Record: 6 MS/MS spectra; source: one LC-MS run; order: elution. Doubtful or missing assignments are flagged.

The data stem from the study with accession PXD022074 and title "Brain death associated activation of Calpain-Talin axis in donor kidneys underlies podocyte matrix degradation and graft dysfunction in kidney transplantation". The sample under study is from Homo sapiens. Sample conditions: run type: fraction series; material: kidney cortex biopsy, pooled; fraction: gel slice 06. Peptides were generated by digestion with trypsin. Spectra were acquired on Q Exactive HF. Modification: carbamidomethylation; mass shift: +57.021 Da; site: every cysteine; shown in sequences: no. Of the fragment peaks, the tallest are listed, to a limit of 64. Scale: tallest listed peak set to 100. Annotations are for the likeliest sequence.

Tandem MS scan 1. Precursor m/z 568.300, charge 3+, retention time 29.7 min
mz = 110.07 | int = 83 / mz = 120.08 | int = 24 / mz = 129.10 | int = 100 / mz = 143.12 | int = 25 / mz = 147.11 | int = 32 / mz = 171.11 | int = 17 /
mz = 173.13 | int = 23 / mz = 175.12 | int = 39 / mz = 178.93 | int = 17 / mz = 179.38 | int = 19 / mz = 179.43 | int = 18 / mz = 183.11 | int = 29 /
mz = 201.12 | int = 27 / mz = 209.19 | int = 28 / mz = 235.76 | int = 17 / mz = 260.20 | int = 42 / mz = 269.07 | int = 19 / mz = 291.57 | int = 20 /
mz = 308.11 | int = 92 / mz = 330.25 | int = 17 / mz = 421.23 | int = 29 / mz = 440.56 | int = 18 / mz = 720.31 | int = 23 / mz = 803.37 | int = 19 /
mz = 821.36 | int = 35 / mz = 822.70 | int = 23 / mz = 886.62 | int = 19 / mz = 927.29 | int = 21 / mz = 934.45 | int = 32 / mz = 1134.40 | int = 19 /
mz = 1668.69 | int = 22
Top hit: none found

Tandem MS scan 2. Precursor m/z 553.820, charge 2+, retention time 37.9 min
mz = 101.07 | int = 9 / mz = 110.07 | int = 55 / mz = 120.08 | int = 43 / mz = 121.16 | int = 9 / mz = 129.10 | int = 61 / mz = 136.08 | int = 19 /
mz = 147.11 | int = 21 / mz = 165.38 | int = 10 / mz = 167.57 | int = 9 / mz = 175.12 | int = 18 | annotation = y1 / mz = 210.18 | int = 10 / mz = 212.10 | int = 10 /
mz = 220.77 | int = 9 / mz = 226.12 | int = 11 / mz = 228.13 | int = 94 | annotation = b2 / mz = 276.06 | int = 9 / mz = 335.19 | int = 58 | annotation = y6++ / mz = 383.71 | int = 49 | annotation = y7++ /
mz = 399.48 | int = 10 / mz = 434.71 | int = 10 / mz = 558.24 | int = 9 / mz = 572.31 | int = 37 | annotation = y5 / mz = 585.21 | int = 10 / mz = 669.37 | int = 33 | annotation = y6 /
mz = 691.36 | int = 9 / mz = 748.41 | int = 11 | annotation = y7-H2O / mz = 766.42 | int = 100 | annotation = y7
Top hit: INIPPPSVNR
Assignment confidence: very likely, 90%
Monoisotopic mass: 1105.6244 Da
Cleavages seen: 5 of 9
Stretches of unproven order: I1-N2, P6-N9

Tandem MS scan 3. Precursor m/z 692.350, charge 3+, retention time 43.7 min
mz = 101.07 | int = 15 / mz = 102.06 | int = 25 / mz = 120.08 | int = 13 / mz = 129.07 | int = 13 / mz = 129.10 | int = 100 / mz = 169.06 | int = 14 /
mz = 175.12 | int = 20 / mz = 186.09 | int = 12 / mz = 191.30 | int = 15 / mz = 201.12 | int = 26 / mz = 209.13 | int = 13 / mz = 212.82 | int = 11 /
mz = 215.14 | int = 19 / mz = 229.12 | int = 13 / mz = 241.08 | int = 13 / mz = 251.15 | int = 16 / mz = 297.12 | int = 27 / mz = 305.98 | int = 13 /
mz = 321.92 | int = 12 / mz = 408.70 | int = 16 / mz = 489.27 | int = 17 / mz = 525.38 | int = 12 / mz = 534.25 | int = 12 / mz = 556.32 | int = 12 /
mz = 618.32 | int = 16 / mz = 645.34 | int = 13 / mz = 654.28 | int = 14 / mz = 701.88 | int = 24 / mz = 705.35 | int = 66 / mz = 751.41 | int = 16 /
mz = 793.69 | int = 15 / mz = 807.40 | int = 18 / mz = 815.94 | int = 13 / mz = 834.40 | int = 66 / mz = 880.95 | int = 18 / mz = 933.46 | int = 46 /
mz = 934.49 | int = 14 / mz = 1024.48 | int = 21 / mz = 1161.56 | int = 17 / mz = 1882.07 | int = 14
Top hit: none found

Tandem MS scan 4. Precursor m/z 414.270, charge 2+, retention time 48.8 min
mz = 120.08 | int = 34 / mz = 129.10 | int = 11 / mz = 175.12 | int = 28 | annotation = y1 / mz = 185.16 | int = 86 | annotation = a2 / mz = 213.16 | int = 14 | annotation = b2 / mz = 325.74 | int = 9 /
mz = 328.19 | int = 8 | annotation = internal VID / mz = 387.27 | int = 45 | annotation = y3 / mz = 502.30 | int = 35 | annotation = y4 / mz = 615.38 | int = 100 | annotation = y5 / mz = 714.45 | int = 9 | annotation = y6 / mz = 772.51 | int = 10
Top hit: LVIDVIR
Assignment confidence: very likely, 95%
Monoisotopic mass: 826.5276 Da
Cleavages seen: 5 of 6
Stretches of unproven order: V5-I6

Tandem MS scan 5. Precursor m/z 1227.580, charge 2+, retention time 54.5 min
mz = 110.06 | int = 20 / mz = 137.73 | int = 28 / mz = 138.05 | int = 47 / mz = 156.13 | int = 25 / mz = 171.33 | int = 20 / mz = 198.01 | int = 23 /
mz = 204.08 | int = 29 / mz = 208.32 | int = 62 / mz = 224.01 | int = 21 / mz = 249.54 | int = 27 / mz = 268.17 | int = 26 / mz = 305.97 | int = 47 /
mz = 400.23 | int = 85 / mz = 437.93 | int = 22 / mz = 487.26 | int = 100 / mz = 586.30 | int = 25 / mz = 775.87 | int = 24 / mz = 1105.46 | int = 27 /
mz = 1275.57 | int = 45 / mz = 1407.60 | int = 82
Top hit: unknown

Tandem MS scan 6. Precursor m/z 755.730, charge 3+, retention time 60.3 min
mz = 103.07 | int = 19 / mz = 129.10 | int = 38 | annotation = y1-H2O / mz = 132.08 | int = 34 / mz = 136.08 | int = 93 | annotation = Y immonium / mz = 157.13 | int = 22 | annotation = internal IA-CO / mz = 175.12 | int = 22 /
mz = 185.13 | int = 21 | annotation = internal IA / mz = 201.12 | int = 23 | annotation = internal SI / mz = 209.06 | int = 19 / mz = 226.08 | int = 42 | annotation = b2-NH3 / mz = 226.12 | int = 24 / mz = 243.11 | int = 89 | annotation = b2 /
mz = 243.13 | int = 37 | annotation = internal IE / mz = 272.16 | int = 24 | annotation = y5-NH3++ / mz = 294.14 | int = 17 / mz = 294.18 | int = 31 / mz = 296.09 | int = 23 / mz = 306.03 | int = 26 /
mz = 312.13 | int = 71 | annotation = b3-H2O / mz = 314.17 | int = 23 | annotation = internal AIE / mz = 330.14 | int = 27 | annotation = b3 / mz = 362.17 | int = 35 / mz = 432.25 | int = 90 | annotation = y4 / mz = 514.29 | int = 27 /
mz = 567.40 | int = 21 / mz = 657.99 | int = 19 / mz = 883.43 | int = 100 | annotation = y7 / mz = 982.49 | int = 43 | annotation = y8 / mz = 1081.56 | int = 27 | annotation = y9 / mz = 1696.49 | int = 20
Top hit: NQSIAIELSDLVVYCKPTSK
Assignment confidence: very likely, 90%
Monoisotopic mass: 2264.1722 Da
Cleavages seen: 6 of 19
Stretches of unproven order: N1-Q2, I4-L11, Y14-K16, P17-K20